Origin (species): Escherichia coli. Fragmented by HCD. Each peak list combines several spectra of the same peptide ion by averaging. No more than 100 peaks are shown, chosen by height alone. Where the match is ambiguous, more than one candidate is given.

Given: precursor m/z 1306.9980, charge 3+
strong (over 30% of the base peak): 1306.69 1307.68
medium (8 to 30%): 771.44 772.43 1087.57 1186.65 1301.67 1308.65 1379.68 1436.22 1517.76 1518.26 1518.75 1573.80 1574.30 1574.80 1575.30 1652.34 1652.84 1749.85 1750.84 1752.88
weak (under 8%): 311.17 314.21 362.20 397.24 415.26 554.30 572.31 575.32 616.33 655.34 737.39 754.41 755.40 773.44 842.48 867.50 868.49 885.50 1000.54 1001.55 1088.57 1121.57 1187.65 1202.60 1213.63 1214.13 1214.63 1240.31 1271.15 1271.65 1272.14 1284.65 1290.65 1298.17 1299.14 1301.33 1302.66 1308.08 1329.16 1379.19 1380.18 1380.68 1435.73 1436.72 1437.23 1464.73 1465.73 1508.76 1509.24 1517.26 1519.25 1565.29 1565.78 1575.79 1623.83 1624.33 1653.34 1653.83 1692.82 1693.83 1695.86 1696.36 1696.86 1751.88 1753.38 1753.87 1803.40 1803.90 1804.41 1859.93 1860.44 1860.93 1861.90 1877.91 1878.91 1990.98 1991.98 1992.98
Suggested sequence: TVLTNSGVLYITDDGKHIIQ(deam)GPMYDVSGTAPVNVTNK
Confidence: 99%
Lower-ranked matches: n/a
Chemical formula: C172H276N44O58S
Monoisotopic mass: 3917.9721 Da
Share of listed intensity explained: 57%
Protein's organism: Escherichia coli
Residues the ladder does not order: T1-V2, Y10-I11, D14-K16, H17-Q20, P22-M23, G28-T29, P31-V32, N33-V34, T35-K37
Fragment assignments: y7 at 771.44 | y29++ at 1574.30 | y29++ isotope at 1574.80 | y28++ at 1517.76 | y28++ isotope at 1518.26 | y26++ at 1379.68 | y7 isotope at 772.43 | y29++ 2nd isotope at 1575.30 | y11 at 1087.57 | y13 at 1301.67 | y17 isotope at 1750.84 | y17 at 1749.85 | y33++ at 1752.88 | y12 at 1186.65 | y31++ isotope at 1652.84 | y28++ 2nd isotope at 1518.75 | y31++ at 1652.34 | y26++ isotope at 1380.18 | y34++ at 1803.40 | y32++ at 1695.86 | y32++ isotope at 1696.36 | y34++ isotope at 1803.90 | b3 at 314.21 | y3 at 362.20 | y33++ 2nd isotope at 1753.87 | y24++ at 1271.65 | b8-H2O at 754.41 | b8-NH3 at 755.40 | y33++ isotope at 1753.38 | y5 at 575.32 | y11 isotope at 1088.57 | y10 at 1000.54 | y8 at 842.48 | y12 isotope at 1187.65 | y26++ 2nd isotope at 1380.68 | y29++ 3rd isotope at 1575.79 | y35++ 2nd isotope at 1860.93 | y31++ 2nd isotope at 1653.34 | y30++ at 1623.83 | y32++ 2nd isotope at 1696.86 | y13 isotope at 1302.66 | y16 isotope at 1693.83 | y35++ isotope at 1860.44 | y29-H2O++ isotope at 1565.78 | y24++ isotope at 1272.14 | y28++ 3rd isotope at 1519.25 | y34++ 2nd isotope at 1804.41 | y35+++ at 1240.31 | y16 at 1692.82 | y35++ at 1859.93 | b9 at 885.50 | y13-NH3 at 1284.65 | b4 at 415.26 | y14 at 1464.73 | y30++ isotope at 1624.33 | y29-H2O++ at 1565.29 | y21++ at 1121.57 | y7 2nd isotope at 773.44 | y28-H2O++ isotope at 1509.24 | y34+++ at 1202.60 | y14 isotope at 1465.73 | y10 isotope at 1001.55 | b9-NH3 at 868.49 | y31++ 3rd isotope at 1653.83 | p-NH3+++ at 1301.33 | y28-H2O++ at 1508.76 | b6 at 616.33 | b7-H2O at 655.34 | b4-H2O at 397.24 | int PVN at 311.17 | y25++ at 1329.16 | b9-H2O at 867.50